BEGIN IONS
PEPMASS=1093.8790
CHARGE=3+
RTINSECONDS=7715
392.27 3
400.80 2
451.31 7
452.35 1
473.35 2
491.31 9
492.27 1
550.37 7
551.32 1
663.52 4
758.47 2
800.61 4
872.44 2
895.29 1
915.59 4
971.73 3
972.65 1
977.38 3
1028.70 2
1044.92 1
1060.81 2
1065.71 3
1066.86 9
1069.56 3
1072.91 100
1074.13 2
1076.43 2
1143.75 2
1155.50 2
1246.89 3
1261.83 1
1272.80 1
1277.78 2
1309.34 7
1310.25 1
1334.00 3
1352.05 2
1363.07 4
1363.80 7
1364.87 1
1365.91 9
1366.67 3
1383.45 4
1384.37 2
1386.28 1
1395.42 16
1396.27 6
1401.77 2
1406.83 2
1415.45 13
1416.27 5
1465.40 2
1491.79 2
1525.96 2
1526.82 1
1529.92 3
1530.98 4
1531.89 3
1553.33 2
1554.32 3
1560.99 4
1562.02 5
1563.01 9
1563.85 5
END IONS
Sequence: [TMTpro]-SVPGLNVDM[Oxidation]EEEEEEEDIDHLVK[TMTpro] [near certain]
Molecular formula: C127[13C]14H225N29[15N]4O53S
Monoisotopic mass: 3278.5997 Da
Error: +4.7 ppm
Explained intensity: 31%
Protein's organism: Homo sapiens
Marked peaks: 451.31: y1, 550.37: y2, 663.52: y3, 800.61: y4, 915.59: y5, 1143.75: y7, 1530.98: y10, 1395.42: y21++, 392.27: b1, 491.31: b2, 758.47: b5, 872.44: b6, 971.73: b7, 1491.79: b11, 1365.91: b21++, 1415.45: b22++, 452.35: y1 iso1, 492.27: b2 iso1, 551.32: y2 iso1, 972.65: b7 iso1, 1531.89: y10 iso1

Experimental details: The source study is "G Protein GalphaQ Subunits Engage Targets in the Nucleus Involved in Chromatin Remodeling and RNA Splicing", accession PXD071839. Source species: Homo sapiens. Experimental condition: strain: HEK293A; material: cells; extract: streptavidin pulldown of biotinylated proteins; multiplexed conditions: Galphaq(Q209L)-TurboID, Galphaq(wild type)-TurboID, TurboID-CaaX control. The protease here was trypsin. MS2 spectra: CID, acquired on Orbitrap Fusion. Low-resolution MS/MS; allow 0.5 m/z on fragment masses.